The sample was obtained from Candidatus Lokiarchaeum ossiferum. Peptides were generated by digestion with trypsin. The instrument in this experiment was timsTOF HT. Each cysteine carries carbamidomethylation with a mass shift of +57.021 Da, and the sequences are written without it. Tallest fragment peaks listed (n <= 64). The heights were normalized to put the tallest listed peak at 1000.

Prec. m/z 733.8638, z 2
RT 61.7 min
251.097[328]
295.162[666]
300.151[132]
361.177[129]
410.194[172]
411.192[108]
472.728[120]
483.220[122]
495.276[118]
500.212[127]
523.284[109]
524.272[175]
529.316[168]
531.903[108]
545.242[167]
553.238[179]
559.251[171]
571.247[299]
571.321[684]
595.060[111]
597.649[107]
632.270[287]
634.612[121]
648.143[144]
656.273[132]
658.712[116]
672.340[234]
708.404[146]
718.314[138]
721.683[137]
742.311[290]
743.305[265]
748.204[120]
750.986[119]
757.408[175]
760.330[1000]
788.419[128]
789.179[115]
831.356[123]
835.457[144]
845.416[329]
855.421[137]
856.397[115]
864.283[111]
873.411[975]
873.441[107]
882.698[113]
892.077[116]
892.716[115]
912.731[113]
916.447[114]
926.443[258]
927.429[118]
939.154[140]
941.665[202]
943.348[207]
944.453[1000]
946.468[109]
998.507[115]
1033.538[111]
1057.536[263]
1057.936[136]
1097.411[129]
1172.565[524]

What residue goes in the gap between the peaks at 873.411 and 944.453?
The gap is 71.042, which matches alanine (A), residue mass 71.037.

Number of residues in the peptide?
Length: 13 residues.

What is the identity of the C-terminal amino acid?
The residue is leucine or isoleucine (L/I).

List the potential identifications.
* ISQGDMQLAIDYL (confidence 99%)

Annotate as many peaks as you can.
y2+	295.162
y3+	410.194
b5-H2O+	483.220
y4+	523.284
b6+	632.270
b7-H2O+	742.311
b7-NH3+	743.305
b7+	760.330
y7+	835.457
a8+	845.416
b8-NH3+	856.397
b8+	873.411
b9-H2O+	926.443
b9-NH3+	927.429
b9+	944.453
b10+	1057.536
b11+	1172.565

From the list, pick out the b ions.
b6, b7, b8, b9, b10 and b11.